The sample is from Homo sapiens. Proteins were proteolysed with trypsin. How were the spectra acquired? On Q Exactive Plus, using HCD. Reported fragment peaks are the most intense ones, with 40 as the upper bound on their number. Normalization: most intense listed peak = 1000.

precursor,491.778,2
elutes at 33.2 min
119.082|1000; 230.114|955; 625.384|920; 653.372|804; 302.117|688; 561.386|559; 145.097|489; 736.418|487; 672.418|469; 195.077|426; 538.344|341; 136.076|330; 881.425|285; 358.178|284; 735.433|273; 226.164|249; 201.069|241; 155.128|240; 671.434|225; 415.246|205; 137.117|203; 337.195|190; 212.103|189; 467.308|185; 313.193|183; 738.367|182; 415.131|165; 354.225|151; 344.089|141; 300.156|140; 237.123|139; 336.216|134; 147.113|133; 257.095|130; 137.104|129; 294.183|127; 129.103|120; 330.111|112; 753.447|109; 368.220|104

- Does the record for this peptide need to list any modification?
  Affirmative: oxidation on M6 and a heavy SILAC label on K8.

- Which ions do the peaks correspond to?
    155.13 y1+ +K(+8)
  415.25 y3+ +M(ox)L
  625.38 y5+ +PL
  313.19 y5++
  753.45 y6+ +Q
  230.11 b2+ +TQ
  358.18 b3+ +Q
  137.12 y1-H2O+
  561.39 y5-CH4SO+
  736.42 y6-NH3+
  212.10 b2-H2O+

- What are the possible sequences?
  TQQPLM(ox)LK(+8) 99%